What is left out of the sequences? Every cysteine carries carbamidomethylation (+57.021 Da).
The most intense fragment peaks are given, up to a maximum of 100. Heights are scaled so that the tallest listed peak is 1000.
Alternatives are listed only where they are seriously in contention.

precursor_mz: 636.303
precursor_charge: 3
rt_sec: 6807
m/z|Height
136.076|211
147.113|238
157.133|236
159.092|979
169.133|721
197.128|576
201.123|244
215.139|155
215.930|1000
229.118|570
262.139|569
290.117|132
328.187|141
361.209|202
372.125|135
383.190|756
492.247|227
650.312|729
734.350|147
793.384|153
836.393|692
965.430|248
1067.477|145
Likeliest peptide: LDVPVADMTEWSAMVDK
Match probability: 99%
Calculated mass: 1905.8852 Da; Matched intensity: 76%; Bond coverage: 9 of 16; Protein: CTP synthase (pyrG, Q8DWG1); Neutral mass: 1905.887 Da
Matched peaks: {"y1": 147.113, "imm. W": 159.092, "int. VP-CO": 169.133, "int. VP": 197.128, "a2": 201.123, "b2": 229.118, "y2": 262.139, "int. SAM": 290.117, "b3": 328.187, "y3": 361.209, "int. PVAD": 383.190, "y4": 492.247, "y6": 650.312, "y7": 836.393, "y8": 965.430}

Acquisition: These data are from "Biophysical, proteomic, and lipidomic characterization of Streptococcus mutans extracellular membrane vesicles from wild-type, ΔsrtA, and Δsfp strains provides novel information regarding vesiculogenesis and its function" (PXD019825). The sample analysed here came from Streptococcus mutans serotype C. Sample conditions: material: cytoplasmic membrane; medium: Terleckyj defined medium; genotype: srtA deletion. The digestion used trypsin. Source instrument: Q Exactive HF.